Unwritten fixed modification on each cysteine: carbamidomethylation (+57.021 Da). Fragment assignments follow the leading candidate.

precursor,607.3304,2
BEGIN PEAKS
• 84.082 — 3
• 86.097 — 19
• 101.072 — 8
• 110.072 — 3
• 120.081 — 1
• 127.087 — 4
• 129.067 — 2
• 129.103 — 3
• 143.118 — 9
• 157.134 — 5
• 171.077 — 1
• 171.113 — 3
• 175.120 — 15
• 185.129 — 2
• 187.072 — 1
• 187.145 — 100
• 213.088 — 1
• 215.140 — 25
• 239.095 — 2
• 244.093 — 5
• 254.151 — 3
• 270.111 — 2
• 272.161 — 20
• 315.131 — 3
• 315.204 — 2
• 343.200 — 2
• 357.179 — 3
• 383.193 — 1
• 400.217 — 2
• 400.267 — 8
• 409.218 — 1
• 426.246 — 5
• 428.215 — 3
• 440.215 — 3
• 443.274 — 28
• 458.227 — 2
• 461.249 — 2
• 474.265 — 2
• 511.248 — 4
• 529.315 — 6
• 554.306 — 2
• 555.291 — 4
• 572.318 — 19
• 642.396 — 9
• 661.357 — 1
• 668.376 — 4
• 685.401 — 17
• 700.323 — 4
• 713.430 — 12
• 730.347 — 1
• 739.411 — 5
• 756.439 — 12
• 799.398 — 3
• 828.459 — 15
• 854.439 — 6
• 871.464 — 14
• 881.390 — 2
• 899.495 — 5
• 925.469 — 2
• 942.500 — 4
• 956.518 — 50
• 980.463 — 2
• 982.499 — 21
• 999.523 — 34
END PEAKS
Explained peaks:
  175.120 y1 +R
  443.274 y3 +PK[+43.0058]
  572.318 y4 +E
  685.401 y5 +L
  756.439 y6 +A
  871.464 y7 +D
  942.500 y8 +A
  999.523 y9 +G
  215.140 b2 +TL
  272.161 b3 +G
  343.200 b4 +A
  458.227 b5 +D
  426.246 y3-NH3
  554.306 y4-H2O
  555.291 y4-NH3
  668.376 y5-NH3
  739.411 y6-NH3
  854.439 y7-NH3
  925.469 y8-NH3
  982.499 y9-NH3
  254.151 b3-H2O
  440.215 b5-H2O
  511.248 b6-H2O
  187.145 a2
  315.204 a4
  101.072 internal GA-CO
  129.067 internal GA
  143.118 internal LG-CO
  157.134 internal AL-CO
  171.113 internal LG
  185.129 internal AL
  187.072 internal AD
  244.093 internal GAD
  315.131 internal GADA
  357.179 internal LGAD
  86.097 imm L/I
Peptide: TLGADALEPK[+43.0058]R
How sure: 0.90
PTMs: carbamylation on K10 | Elemental formula: C51H88N16O18 | Precursor error: -0.0 ppm | Share of listed intensity explained: 73% | Cleavages seen: 8 of 10 | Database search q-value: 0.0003 | Measured neutral mass: 1212.646 Da | Stretches of unproven order: T1-L2, P9-K10

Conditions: Sample species: Enterobacter cloacae. Recorded for this sample: strain: ATCC 23355; material: cell lysate; extract: streptavidin enrichment of click-labelled proteins. Peptides were generated by digestion with trypsin. Note that the instrument was Q Exactive Plus. Processing: isotope clusters collapsed and converted to charge 1; other peaks left as measured.